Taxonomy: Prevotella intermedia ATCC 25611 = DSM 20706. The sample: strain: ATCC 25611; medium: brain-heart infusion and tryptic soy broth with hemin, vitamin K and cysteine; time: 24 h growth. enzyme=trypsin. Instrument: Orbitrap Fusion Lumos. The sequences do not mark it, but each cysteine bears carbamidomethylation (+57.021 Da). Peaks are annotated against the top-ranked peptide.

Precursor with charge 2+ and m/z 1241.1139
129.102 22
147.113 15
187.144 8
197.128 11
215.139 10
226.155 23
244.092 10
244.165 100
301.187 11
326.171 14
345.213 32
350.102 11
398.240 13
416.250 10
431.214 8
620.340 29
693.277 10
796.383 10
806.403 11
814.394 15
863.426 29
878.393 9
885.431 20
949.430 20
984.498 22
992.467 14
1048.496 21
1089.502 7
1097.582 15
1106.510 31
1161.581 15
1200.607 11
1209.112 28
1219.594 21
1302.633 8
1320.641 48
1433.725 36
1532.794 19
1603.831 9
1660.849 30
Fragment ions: 147.113 y1 | 244.165 y2 | 345.213 y3 | 416.250 y4 | 620.340 y6 | 806.403 y8 | 863.426 y9 | 992.467 y10 | 1106.510 y11 | 1219.594 y12 | 1320.641 y13 | 1433.725 y14 | 1532.794 y15 | 1603.831 y16 | 1660.849 y17 | 215.139 b2 | 431.214 b4 | 693.277 b6 | 878.393 b8 | 949.430 b9 | 1048.496 b10 | 1161.581 b11 | 129.102 y1-H2O | 226.155 y2-H2O | 398.240 y4-H2O | 1302.633 y13-H2O | 197.128 b2-H2O | 326.171 b3-H2O | 814.394 b8-CH4SO | 885.431 b9-CH4SO | 984.498 b10-CH4SO | 1097.582 b11-CH4SO | 187.144 a2 | 1209.112 prec-CH4SO^2 | 244.092 internal NE | 350.102 internal SM(ox)D
Best hit: ITESM(ox)DKGAVITLNEGGEGFATPK [99%]
Modifications: oxidation on M5; Formula: C106H173N27O39S; Theoretical neutral mass: 2480.2105 Da; Error: +1.1 ppm; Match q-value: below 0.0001; Order not fixed by the main ion series: I1-T2, E3-S4, M5-D6, G17-E18, G19-F20